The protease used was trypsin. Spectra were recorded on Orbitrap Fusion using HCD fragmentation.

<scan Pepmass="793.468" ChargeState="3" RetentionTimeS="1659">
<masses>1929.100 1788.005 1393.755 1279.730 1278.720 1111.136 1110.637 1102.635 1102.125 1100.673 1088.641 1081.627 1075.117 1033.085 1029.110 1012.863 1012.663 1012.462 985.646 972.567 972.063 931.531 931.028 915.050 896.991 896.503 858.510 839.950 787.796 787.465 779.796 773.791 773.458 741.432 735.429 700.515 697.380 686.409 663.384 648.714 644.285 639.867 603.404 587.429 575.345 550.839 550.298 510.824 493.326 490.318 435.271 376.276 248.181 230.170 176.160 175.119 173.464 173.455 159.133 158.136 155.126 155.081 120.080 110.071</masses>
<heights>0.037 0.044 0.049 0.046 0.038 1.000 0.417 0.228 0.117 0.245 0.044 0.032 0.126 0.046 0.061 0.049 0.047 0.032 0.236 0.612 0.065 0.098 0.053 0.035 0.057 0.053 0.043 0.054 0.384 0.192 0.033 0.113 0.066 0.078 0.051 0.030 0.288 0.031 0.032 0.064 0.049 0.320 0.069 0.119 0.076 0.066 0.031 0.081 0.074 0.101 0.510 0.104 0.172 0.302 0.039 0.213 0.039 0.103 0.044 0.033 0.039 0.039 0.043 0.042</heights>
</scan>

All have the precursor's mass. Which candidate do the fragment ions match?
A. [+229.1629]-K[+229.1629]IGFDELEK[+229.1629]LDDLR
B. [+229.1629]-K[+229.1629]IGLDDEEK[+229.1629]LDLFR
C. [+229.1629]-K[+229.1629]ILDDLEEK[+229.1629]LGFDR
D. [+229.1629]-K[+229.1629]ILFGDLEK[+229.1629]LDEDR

B, that is, [+229.1629]-K[+229.1629]IGLDDEEK[+229.1629]LDLFR. Matched b and y ions by option: 6 for A, 22 for B, 6 for C and 6 for D.

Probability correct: 99%
Fragment ions:
ion	m/z
imm(F)	120.080
y1	175.119
cleaved tag	230.170
y3	435.271
b5 2+	493.326
y6 2+	510.824
y4	550.298
b6 2+	550.839
y7 2+	575.345
b1	587.429
y8 2+	639.867
y5	663.384
y9 2+	697.380
b2	700.515
precursor-H2O 3+	787.465
precursor-NH3 3+	787.796
y12 2+	839.950
b9 2+	858.510
b10 2+	915.050
b11 2+	972.567
b5	985.646
b12 2+	1029.110
b6	1100.673
b13 2+	1102.635
y8	1278.720
y8 iso1	1279.730
y9	1393.755